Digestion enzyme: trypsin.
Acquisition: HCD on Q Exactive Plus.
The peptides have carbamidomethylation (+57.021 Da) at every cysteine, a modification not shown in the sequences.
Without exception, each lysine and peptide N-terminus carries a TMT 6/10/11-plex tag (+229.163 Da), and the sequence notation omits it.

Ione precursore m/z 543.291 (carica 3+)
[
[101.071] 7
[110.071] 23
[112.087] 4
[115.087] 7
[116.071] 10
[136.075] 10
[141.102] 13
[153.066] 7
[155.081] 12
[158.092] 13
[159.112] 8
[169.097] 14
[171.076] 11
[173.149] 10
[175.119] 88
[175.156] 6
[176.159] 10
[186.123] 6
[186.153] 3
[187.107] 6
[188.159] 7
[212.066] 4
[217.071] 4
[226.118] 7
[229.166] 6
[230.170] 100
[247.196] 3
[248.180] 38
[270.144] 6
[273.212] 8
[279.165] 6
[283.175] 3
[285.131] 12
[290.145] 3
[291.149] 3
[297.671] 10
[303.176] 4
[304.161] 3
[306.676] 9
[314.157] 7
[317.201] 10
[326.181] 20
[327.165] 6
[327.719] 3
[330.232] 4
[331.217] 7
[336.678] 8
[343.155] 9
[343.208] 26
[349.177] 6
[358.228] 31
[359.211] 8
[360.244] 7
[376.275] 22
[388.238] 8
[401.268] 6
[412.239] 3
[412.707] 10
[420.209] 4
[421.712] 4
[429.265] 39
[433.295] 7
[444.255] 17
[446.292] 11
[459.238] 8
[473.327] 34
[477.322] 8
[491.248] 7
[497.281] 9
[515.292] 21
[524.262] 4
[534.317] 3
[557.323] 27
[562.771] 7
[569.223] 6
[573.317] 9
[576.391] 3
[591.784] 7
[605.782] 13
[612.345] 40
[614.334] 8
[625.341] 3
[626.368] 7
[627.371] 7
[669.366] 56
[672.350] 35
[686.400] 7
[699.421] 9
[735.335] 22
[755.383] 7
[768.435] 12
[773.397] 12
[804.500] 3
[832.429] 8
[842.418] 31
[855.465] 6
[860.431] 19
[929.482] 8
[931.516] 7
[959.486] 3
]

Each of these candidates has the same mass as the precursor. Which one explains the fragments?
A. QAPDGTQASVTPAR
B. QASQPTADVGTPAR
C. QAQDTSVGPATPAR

Candidate C, QAQDTSVGPATPAR.

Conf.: confident, 99%
Labelled peaks:
101.071,imm. Q
112.087,imm. R-NH3
141.102,int PA-CO
155.081,int GP
158.092,y1-NH3
159.112,int SV-CO
169.097,int PA
175.119,y1
187.107,int SV
226.118,int GPA
230.170,tag ion
270.144,int PAT
297.671,y6-H2O 2+
306.676,y6 2+
326.181,y3-NH3
327.165,int GPAT
330.232,a1
343.208,y3
358.228,b1
401.268,a2
412.239,b2-NH3
429.265,b2
444.255,y4
497.281,y5-H2O
515.292,y5
557.323,b3
591.784,y12-NH3 2+
612.345,y6
669.366,y7
672.350,b4
755.383,b5-H2O
768.435,y8
773.397,b5
832.429,a6
842.418,b6-H2O
855.465,y9
860.431,b6